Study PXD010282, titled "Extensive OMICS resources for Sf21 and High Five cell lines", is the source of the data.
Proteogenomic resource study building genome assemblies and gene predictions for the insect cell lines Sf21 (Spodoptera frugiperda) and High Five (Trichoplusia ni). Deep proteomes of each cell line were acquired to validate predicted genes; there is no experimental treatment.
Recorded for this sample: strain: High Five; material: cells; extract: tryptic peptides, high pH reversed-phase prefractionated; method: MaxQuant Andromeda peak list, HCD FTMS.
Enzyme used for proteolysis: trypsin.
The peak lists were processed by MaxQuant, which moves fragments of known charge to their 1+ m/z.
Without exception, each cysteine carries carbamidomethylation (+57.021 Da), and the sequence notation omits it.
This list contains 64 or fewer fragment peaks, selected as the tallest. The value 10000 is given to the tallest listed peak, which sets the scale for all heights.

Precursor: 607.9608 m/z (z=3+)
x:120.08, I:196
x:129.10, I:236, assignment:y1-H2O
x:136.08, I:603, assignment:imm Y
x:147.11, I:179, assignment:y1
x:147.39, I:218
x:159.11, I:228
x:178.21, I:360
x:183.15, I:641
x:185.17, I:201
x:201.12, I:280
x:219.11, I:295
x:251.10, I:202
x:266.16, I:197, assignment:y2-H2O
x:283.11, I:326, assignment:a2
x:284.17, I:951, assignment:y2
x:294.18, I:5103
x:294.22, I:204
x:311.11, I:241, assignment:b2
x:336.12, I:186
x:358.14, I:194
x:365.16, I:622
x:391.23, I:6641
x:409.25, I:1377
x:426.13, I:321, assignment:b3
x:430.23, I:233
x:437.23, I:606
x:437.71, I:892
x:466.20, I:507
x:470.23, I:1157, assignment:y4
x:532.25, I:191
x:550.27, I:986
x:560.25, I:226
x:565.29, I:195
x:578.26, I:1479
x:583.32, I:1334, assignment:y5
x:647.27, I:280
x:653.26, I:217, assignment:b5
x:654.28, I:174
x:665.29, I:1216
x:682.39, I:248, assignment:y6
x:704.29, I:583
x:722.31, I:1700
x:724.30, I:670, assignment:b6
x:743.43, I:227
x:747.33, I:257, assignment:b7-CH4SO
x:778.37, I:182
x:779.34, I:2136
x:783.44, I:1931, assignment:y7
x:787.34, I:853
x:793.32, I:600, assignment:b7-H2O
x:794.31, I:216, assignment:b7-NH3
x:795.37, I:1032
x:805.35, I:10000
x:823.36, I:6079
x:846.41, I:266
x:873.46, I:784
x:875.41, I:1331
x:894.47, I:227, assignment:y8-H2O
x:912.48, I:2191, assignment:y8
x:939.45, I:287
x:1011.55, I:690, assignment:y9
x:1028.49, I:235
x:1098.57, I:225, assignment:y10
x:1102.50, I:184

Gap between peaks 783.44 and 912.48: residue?
Gap: 129.04 | Match: glutamate (E) | Residue mass: 129.04

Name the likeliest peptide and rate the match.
{"M[+15.9949]YDLNASVETVLGEHK": 0.99}